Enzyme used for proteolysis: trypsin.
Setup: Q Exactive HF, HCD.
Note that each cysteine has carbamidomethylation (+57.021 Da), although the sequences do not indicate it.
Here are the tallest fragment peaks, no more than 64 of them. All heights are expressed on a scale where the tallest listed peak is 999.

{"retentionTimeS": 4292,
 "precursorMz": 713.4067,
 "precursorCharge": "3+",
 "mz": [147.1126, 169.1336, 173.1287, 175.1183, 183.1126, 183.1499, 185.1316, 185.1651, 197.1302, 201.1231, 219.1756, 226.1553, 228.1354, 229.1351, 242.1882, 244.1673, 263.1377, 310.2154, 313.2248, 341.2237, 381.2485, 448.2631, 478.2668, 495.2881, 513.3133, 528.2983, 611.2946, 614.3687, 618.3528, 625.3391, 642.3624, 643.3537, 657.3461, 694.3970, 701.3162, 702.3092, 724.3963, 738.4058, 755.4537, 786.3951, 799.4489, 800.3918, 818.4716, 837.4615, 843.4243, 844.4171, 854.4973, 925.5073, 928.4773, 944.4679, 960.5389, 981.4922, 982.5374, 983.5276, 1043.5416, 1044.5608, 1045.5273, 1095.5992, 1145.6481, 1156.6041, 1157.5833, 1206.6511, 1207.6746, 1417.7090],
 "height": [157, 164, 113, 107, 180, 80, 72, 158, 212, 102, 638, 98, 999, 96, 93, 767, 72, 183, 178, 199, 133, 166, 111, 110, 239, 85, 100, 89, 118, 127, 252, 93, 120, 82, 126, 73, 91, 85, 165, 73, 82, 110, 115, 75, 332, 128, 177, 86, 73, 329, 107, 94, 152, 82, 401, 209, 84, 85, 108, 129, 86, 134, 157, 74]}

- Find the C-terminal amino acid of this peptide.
  The residue is lysine (K).

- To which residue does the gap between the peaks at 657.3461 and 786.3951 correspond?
  The interval measures 129.0490 and matches glutamate (E), residue mass 129.0426.

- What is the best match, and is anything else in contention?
  GAVIPVLANFIVTGEEQGVPK (99%)

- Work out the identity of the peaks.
  b_3 228.1354
y_2 244.1673
y_10 1043.5416
y_8 843.4243
y_9 944.4679
int PVLANF 642.3624
b_4 341.2237
a_4 313.2248
y_1 147.1126
int AVIP 381.2485
y_11 1156.6041
y_6 657.3461
b_9-17 818.4716
y_2-18 226.1553
y_12-18^2 643.3537
y_20^3 694.3970
y_13 1417.7090
y_7 786.3951